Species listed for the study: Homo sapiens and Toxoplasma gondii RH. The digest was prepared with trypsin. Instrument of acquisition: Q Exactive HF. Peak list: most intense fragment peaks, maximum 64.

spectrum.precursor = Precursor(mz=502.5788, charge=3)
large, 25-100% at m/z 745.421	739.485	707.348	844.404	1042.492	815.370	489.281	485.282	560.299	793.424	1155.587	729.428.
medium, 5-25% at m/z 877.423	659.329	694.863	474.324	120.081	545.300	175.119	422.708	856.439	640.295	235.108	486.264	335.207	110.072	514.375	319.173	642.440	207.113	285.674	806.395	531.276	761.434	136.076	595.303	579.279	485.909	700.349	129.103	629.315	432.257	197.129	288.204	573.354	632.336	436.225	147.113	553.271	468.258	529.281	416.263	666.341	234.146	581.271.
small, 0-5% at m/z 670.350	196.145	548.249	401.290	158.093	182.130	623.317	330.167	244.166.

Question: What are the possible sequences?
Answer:
1) SFGSHLADMAGLSGR | high

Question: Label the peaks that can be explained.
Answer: b8+ (815.37) | y5+ (489.28) | y9+ (877.42) | Imm-F (120.08) | y1+ (175.12) | b2+ (235.11) | Imm-H (110.07) | y3+ (319.17) | a2+ (207.11) | y8+ (806.40) | b7+ (700.35) | b6+ (629.32) | y4+ (432.26) | y1-NH3+ (158.09)